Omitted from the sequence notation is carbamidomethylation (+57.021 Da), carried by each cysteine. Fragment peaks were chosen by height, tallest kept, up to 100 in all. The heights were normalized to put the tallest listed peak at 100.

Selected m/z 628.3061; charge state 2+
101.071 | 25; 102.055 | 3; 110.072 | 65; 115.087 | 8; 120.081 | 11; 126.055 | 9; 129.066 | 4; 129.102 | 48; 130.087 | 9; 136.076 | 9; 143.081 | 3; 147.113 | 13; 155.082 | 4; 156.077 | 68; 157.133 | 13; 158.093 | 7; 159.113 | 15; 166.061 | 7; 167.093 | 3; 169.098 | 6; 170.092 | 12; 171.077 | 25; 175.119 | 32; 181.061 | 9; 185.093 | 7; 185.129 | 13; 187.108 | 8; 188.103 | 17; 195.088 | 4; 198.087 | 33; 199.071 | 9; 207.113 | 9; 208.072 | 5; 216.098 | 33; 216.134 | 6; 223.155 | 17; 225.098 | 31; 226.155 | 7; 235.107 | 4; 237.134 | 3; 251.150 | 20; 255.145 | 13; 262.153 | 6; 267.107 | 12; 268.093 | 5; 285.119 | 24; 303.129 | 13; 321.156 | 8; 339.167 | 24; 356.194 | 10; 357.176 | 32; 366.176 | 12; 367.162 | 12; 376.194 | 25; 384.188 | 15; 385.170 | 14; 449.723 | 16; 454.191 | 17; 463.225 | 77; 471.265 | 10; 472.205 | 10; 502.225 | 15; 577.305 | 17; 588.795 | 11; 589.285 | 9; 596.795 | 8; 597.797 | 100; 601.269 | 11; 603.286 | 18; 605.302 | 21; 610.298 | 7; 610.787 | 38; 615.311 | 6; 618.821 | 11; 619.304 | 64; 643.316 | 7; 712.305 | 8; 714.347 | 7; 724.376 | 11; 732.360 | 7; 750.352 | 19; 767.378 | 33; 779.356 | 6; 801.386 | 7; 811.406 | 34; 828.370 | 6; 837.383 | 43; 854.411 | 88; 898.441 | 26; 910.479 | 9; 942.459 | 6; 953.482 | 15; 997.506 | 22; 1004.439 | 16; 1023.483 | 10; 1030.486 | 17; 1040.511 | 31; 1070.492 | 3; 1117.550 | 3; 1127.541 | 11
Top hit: QSSVSFR(cit)SGGSR
Probability correct: 0.90
PTMs: citrullination on R7
Chemical formula: C50H82N18O20
Monoisotopic mass: 1254.5953 Da
Error: +1.9 ppm
Explained intensity: 38%
Bonds covered: 9 of 11
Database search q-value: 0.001
Precursor neutral mass: 1254.598 Da
Ion assignments:
a1	101.071
immonium F	120.081
y1-NH3	158.093
y1	175.119
a2	188.103
b2-H2O	198.087
b2-NH3	199.071
b2	216.098
y2	262.153
b3-H2O	285.119
b3	303.129
y4	376.194
b4-NH3	385.170
y5	463.225
b5-NH3	472.205
y6-NH3	603.286
p-H2O++	619.304
y7-NH3	750.352
y7	767.378
y8-NH3	837.383
y8	854.411
y9	953.482
y10-NH3	1023.483
y10	1040.511
y11	1127.541

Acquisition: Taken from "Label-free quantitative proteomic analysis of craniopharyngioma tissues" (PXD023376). Source species: Homo sapiens. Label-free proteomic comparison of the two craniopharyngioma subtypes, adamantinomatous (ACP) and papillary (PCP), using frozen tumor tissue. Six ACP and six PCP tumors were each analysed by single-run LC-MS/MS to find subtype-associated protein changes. Sample conditions: material: tumor tissue; clinical group: adamantinomatous craniopharyngioma. Digest: trypsin. Measured on Q Exactive Plus (HCD).